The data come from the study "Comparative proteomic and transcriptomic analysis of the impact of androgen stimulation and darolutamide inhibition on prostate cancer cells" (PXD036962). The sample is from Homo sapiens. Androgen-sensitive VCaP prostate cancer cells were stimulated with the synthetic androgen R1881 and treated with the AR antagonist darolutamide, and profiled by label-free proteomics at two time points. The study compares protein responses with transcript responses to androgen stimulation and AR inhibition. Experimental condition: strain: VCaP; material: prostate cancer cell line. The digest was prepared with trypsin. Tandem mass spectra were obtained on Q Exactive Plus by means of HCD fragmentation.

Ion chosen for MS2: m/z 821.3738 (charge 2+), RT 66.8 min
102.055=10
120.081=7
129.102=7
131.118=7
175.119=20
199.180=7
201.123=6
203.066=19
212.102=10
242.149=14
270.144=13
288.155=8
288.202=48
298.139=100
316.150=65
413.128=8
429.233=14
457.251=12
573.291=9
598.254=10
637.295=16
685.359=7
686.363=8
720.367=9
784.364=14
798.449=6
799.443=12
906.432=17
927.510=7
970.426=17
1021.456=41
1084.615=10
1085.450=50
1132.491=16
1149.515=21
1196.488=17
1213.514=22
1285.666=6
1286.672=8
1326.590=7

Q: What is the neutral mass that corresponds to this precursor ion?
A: 1640.733 Da; that is (m/z − 1.00728) times 2.

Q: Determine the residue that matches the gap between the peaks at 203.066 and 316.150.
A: Observed difference: 113.084. Matching residue: leucine or isoleucine (L/I). Residue mass: 113.084.

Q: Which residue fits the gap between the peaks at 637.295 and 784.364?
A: The gap comes to 147.069. The residue that fits is phenylalanine (F), residue mass 147.068.

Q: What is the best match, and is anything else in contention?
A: DSLLQDGEFSM[+15.9949]DLR (prob. 0.99)

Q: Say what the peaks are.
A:
| m/z | ion |
|---|---|
| 102.055 | imm E |
| 120.081 | imm F |
| 175.119 | y1 |
| 201.123 | int SL |
| 203.066 | b2 |
| 242.149 | int LQ |
| 288.155 | a3 |
| 288.202 | y2 |
| 298.139 | b3-H2O |
| 316.150 | b3 |
| 429.233 | b4 |
| 598.254 | y10-H2O++ |
| 637.295 | y5 |
| 720.367 | y6-CH4SO |
| 784.364 | y6 |
| 906.432 | y8-CH4SO |
| 970.426 | y8 |
| 1021.456 | y9-CH4SO |
| 1085.450 | y9 |
| 1149.515 | y10-CH4SO |
| 1196.488 | y10-NH3 |
| 1213.514 | y10 |
| 1326.590 | y11 |

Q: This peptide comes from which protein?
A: Profilin-1 (PFN1, P07737), residues 76 to 89.

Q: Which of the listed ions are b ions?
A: b2, b3 and b4.